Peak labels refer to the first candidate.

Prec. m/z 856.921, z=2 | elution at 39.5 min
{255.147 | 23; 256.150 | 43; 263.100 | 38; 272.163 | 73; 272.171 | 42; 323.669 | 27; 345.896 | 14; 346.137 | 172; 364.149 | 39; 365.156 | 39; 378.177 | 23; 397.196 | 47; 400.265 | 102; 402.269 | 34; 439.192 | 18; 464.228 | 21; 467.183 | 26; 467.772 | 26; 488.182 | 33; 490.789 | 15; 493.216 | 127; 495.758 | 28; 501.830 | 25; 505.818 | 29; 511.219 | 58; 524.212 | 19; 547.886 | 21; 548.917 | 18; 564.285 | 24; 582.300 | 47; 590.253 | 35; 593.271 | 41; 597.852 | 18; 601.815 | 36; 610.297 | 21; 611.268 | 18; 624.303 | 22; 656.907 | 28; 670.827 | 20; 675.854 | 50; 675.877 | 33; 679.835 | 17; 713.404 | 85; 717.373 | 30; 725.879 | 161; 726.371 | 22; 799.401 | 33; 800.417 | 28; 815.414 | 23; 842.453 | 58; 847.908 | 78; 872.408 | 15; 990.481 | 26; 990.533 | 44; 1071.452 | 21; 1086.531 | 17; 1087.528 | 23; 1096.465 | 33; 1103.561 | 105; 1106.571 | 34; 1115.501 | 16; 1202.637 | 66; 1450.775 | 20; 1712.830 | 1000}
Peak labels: 272.171 -> y2 +PR, 400.265 -> y3 +K, 713.404 -> y6 +NQA, 842.453 -> y7 +E, 1103.561 -> y9 +NF, 1202.637 -> y10 +V, 601.815 -> y10(2+), 725.879 -> y12(2+) +TF, 799.401 -> y13(2+) +F, 263.100 -> b2 +DF, 364.149 -> b3 +T, 511.219 -> b4 +F, 610.297 -> b5 +V, 255.147 -> y2-NH3, 1086.531 -> y9-NH3, 717.373 -> y12-NH3(2+), 346.137 -> b3-H2O, 493.216 -> b4-H2O, 1096.465 -> b9-H2O, 847.908 -> precursor-H2O(2+), 1712.830 -> precursor
Interpretation: DFTFVNFENQAKPR [99%]
Formula: C78H113N21O23; Calculated monoisotopic mass: 1711.8318 Da; Cleavages seen: 9 of 13; Taxon: Caulobacter vibrioides; Neutral mass: 1711.827 Da; Residues whose order the peaks leave open: N6-F7, N9-A11, P13-R14

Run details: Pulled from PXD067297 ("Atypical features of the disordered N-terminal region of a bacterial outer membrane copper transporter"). The sample is from Caulobacter vibrioides NA1000. Conditions of this sample: strain: NA1000; medium: PYE. Digestion: trypsin. MS instrument: timsTOF Pro.